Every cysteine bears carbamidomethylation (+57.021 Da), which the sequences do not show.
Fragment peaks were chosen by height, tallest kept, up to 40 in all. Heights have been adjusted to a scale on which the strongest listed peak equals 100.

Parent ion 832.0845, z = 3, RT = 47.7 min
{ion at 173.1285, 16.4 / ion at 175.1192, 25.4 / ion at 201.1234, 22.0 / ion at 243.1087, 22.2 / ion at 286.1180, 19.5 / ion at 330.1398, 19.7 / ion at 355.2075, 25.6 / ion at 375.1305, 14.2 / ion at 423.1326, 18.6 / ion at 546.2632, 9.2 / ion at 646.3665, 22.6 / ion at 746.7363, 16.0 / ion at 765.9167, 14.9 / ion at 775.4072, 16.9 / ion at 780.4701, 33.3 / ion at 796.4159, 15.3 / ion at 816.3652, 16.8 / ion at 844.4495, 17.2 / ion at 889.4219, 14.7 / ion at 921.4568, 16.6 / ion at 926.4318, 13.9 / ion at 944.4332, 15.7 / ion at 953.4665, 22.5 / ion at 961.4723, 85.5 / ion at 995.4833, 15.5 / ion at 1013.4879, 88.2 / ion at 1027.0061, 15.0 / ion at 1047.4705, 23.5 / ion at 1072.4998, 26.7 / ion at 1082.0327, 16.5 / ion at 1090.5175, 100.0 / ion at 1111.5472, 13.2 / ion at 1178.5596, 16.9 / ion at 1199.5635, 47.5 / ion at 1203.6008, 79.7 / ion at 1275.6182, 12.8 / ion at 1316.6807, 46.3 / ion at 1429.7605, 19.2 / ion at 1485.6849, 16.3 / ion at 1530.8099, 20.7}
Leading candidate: LSNQFCDVTLLIEGEEYKAHK
P(correct): 99%
Alternatives: none
Backbone bonds with an ion: 10 of 20 | From protein: Zinc finger and BTB domain-containing protein 11 (ZBTB11, O95625) | Protein's organism: Homo sapiens | Observed mass: 2493.232 Da | Order not fixed by the main ion series: L1-S2, N3-V8, G14-E15, Y17-K18, A19-K21
Peak assignments: 355.2075 [y_3+ +AHK] | 646.3665 [y_5+ +YK] | 775.4072 [y_6+ +E] | 961.4723 [y_8+ +GE] | 1090.5175 [y_9+ +E] | 1203.6008 [y_10+ +I] | 1316.6807 [y_11+ +L] | 1429.7605 [y_12+ +L] | 1530.8099 [y_13+ +T] | 765.9167 [y_13++] | 201.1234 [b_2+ +LS] | 1178.5596 [b_10+] | 944.4332 [y_8-NH3+] | 1072.4998 [y_9-H2O+] | 1082.0327 [y_18-NH3++] | 173.1285 [a_2+] | 243.1087 [int NQ] | 330.1398 [int SNQ] | 375.1305 [int CDV] | 423.1326 [int FCD]

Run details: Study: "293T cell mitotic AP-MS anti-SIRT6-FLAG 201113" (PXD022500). Organism: Homo sapiens. Digest: trypsin. MS/MS on Q Exactive HF, fragmentation by HCD.